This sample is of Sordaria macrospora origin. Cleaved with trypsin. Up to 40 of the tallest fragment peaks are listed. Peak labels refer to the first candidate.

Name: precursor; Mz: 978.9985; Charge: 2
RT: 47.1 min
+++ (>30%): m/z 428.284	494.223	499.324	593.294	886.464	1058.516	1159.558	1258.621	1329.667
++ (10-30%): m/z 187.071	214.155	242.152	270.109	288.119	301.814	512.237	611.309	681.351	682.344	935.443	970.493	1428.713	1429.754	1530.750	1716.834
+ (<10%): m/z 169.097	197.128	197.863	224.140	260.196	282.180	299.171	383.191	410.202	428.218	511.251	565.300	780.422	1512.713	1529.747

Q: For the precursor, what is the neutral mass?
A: A neutral mass of 1955.982 Da follows from (m/z − 1.00728) × 2.

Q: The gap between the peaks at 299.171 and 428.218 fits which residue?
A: That is a gap of 129.047, so it matches glutamate (E) (residue mass 129.043).

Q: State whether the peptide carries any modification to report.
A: No, none.

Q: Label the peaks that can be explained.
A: 260.20 y2 +LK | 428.28 y4 +PA | 499.32 y5 +A | 886.46 y9 | 1058.52 y11 +GD | 1159.56 y12 +T | 1258.62 y13 +V | 1329.67 y14 +A | 1428.71 y15 +V | 242.15 b2 +QL | 299.17 b3 +G | 428.22 b4 +E | 224.14 b2-H2O | 410.20 b4-H2O | 511.25 b5-H2O | 512.24 b5-NH3 | 611.31 b6-NH3 | 681.35 b7-H2O | 682.34 b7-NH3 | 780.42 b8-H2O | 214.16 a2 | 970.49 prec-NH3++ | 169.10 internal AP | 187.07 internal GE | 270.11 internal GET-H2O | 282.18 internal PAL | 288.12 internal GET

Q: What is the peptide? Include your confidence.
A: QLGETVAVTGDGTNDAPALK [high]

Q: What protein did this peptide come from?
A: Calcium-transporting ATPase (SMACR_08979, A0A8S8ZCD4), residues 811 to 830.

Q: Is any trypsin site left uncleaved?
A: No site was missed.

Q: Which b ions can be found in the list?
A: b2, b3 and b4.

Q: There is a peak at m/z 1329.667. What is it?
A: What appears at m/z 1329.667 is y14, namely the last 14 residues (AVTGDGTNDAPALK), charge 1+.